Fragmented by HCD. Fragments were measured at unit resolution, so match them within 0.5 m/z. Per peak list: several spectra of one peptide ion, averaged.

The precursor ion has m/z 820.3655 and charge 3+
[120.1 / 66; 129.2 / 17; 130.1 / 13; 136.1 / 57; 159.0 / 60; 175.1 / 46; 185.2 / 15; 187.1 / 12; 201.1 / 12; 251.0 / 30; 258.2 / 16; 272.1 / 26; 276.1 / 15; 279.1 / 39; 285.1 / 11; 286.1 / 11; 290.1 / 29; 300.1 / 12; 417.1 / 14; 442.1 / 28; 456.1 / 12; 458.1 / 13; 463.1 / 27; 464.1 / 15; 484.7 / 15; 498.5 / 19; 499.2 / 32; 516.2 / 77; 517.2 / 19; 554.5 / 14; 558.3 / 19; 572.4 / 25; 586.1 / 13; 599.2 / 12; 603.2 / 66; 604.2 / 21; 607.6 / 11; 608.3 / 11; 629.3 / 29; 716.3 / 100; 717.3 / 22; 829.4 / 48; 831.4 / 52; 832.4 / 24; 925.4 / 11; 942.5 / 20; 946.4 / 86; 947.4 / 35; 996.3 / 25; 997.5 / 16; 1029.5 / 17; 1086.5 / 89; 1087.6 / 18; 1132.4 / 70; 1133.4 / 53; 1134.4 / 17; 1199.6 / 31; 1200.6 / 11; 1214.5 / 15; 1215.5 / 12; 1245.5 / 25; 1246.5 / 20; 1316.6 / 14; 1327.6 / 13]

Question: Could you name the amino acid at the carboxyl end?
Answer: Arginine, written R.

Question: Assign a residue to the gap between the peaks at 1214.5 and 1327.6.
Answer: The match is leucine or isoleucine (L/I): gap 113.1, residue mass 113.1.

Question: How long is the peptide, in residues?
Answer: Number of residues: 21.

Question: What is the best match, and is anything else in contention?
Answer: M[+15.9949]KDYGQEGAFALWDDLSPEDR
Confidence: confident

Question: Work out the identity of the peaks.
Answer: 120.1 = immonium F, 136.1 = immonium Y, 159.0 = immonium W, 175.1 = y1, 258.2 = b2-18, 272.1 = y2-18, 276.1 = b2, 290.1 = y2, 463.1 = b8^2, 516.2 = y4, 517.2 = y4+i, 572.4 = b10^2, 599.2 = b11-17^2 or b11-18^2, 603.2 = y5, 604.2 = y5+i, 607.6 = b11^2, 716.3 = y6, 717.3 = y6+i, 831.4 = y7, 832.4 = y7+i, 946.4 = y8, 947.4 = y8+i, 996.3 = b9, 997.5 = b9+i, 1132.4 = y9, 1133.4 = y9+i, 1214.5 = b11, 1215.5 = b11+i, 1245.5 = y10, 1246.5 = y10+i, 1316.6 = y11, 1327.6 = b12

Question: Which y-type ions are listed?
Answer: y1, y2, y4, y5, y6, y7, y8, y9, y10 and y11.